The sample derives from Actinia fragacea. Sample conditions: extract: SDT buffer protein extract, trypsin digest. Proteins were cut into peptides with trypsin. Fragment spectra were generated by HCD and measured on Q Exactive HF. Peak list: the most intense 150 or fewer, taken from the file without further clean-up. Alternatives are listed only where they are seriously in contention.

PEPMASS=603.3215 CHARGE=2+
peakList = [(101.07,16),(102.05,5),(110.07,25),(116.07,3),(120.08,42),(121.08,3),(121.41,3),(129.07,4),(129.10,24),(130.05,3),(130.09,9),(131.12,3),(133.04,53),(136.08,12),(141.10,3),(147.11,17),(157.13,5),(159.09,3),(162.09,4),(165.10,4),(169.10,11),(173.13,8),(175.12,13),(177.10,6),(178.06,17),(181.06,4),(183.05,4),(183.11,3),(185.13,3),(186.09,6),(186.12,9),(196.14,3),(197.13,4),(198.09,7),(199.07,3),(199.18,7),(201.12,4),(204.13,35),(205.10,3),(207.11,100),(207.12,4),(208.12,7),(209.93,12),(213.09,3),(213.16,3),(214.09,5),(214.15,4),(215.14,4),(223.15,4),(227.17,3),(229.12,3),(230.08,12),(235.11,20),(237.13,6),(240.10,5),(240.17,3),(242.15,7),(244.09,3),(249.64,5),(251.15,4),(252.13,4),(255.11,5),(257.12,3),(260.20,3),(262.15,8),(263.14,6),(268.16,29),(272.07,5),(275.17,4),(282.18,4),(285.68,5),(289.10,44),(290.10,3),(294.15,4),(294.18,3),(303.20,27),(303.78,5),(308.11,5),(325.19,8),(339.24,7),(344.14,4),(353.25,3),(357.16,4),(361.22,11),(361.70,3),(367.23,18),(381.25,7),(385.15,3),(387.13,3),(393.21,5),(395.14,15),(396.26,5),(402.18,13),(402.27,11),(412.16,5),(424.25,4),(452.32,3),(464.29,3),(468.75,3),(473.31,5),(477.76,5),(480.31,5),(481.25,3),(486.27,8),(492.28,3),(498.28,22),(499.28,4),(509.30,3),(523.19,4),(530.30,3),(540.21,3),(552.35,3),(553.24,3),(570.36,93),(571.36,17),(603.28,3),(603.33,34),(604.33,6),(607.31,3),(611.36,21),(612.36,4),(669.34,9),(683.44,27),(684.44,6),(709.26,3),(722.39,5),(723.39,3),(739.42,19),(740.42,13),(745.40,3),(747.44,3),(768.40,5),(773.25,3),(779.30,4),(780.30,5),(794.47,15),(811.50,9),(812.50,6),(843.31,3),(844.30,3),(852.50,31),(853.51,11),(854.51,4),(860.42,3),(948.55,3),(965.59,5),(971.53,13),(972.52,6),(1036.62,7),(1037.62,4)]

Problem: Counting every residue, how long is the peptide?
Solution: Number of residues: 11.

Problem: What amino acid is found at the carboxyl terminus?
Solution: K = lysine.

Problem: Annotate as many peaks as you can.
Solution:
101.07 Q immonium
120.08 F immonium
121.08 F immonium M+1
129.10 y1-H2O+
130.09 y1-NH3+
133.04 C(cam) immonium
147.11 y1+
186.12 y2-H2O+
204.13 y2+
207.11 a2+
208.12 a2+ M+1
235.11 b2+
268.16 internal PAV
282.18 internal LPA
285.68 y6++
303.20 y3+
367.23 internal PAVV
381.25 internal LPAV
395.14 b3+
402.18 internal C[Carbamidomethyl]QL
402.27 y4+
424.25 internal PAVVG
473.31 y5+
477.76 y9-NH3++
486.27 y9++
523.19 b4+
570.36 y6+
571.36 y6+ M+1
683.44 y7+
684.44 y7+ M+1
794.47 y8-NH3+
811.50 y8+
812.50 y8+ M+1
971.53 y9+

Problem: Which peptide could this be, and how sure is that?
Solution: {"SFC[Carbamidomethyl]QLPAVVGK": "99%"}